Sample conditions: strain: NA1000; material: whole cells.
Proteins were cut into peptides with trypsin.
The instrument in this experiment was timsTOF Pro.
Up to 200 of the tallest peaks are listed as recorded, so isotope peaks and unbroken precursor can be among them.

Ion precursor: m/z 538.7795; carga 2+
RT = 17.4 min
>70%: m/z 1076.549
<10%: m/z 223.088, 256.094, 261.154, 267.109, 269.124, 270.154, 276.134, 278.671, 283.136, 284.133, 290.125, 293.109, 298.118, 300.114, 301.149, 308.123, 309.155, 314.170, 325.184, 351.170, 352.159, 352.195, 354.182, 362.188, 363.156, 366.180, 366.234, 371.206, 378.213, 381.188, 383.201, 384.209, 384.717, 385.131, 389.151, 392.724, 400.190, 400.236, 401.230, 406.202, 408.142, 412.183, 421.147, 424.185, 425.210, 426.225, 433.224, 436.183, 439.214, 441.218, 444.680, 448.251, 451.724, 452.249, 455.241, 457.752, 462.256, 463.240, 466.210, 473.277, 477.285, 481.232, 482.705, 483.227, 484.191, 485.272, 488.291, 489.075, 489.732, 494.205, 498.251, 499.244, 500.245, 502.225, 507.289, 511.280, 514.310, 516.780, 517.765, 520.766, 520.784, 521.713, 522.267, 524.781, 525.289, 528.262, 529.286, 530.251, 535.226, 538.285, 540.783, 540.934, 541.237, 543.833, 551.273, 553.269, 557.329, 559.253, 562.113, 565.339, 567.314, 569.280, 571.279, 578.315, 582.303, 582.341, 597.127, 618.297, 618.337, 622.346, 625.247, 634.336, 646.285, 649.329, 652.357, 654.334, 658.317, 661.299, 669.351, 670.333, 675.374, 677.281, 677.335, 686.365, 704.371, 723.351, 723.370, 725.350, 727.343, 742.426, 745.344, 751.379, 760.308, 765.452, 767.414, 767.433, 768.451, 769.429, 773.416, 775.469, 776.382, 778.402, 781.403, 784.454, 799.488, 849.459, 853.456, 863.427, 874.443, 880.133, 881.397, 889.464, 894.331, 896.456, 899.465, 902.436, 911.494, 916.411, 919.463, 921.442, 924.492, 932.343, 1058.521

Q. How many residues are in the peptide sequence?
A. Number of residues: 8.

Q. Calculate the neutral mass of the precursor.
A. That works out to 1075.544 Da: (m/z − 1.00728) × 2.

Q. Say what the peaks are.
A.
* 400.236 = y3 +PQR
* 278.671 = y4++ +R
* 784.454 = y6 +LD
* 392.724 = y6++
* 293.109 = b2 +YE
* 406.202 = b3 +L
* 677.335 = b5 +DR
* 902.436 = b7 +PQ
* 451.724 = b7++
* 383.201 = y3-NH3
* 270.154 = y4-NH3++
* 654.334 = y5-NH3
* 767.414 = y6-NH3
* 896.456 = y7-NH3
* 448.251 = y7-H2O++
* 874.443 = a7
* 384.209 = y3-NH3 13C

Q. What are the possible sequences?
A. YELDRPQR (0.95)